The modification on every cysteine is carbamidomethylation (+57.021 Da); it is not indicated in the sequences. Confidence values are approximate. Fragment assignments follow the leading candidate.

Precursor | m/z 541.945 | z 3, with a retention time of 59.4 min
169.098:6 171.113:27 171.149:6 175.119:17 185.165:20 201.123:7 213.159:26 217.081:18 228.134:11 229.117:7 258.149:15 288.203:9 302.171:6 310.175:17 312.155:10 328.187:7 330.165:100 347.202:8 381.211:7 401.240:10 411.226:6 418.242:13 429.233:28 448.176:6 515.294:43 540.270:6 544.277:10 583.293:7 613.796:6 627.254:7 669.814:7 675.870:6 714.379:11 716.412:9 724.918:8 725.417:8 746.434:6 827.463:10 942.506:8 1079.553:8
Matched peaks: 310.175 = y(2), 381.211 = y(3), 544.277 = y(4), 714.379 = y(6), 827.463 = y(7), 942.506 = y(8), 1079.553 = y(9), 540.270 = y(9)(2+), 613.796 = y(10)(2+), 171.113 = b(2)
Top hit: AVVQM(+15.99)HDIGIYAYK (prob. 0.99)
Mods: oxidation on M5
Elemental formula: C74H114N18O21S
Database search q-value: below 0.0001
Source protein: Sulfite reductase, beta subunit (Hemoprotein with two 4Fe-4S domains) (cysI, Q1LJI7)
Residues: 178-191
Protein's organism: Cupriavidus metallidurans
Neutral mass: 1622.813 Da

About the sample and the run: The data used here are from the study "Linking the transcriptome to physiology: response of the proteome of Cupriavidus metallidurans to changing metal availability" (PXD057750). The sample was sourced from Cupriavidus metallidurans CH34. Protease used: trypsin. The mass spectrometer used was Orbitrap Exploris 480, with HCD as the fragmentation method.